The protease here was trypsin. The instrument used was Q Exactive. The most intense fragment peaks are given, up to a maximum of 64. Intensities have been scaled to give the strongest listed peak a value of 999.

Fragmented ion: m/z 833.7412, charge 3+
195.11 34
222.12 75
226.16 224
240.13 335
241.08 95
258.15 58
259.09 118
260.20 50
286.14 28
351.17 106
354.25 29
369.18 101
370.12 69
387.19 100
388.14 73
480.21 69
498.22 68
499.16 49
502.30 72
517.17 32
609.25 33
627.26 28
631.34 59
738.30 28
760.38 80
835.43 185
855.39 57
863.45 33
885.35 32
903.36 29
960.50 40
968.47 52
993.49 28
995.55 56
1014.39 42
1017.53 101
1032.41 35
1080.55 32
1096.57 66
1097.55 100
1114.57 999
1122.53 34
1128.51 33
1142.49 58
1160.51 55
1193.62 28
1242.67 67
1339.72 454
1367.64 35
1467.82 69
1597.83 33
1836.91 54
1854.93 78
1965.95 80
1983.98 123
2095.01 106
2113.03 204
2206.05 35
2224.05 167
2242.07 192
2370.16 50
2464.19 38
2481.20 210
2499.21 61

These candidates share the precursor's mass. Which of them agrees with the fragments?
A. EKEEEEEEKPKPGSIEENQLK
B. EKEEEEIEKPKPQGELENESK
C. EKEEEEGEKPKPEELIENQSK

Candidate A. Matched b and y fragment ions: 21 for A, 8 for B and 9 for C.

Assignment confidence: almost certain, 99%
What each peak is:
260.20 y2
502.30 y4
631.34 y5
760.38 y6
960.50 y8
1017.53 y9
1114.57 y10
1242.67 y11
1339.72 y12
1467.82 y13
863.45 y15++
1854.93 y16
1983.98 y17
2113.03 y18
2242.07 y19
2370.16 y20
258.15 b2
387.19 b3
903.36 b7
1032.41 b8
1160.51 b9
1096.57 y10-H2O
1097.55 y10-NH3
1836.91 y16-H2O
1965.95 y17-H2O
2095.01 y18-H2O
2224.05 y19-H2O
240.13 b2-H2O
369.18 b3-H2O
498.22 b4-H2O
627.26 b5-H2O
885.35 b7-H2O
1014.39 b8-H2O
1142.49 b9-H2O
1367.64 b11-H2O
2499.21 prec
226.16 internal-KP
241.08 internal-EE-H2O
259.09 internal-EE
354.25 internal-KPK
370.12 internal-EEE-H2O
388.14 internal-EEE
517.17 internal-EEEE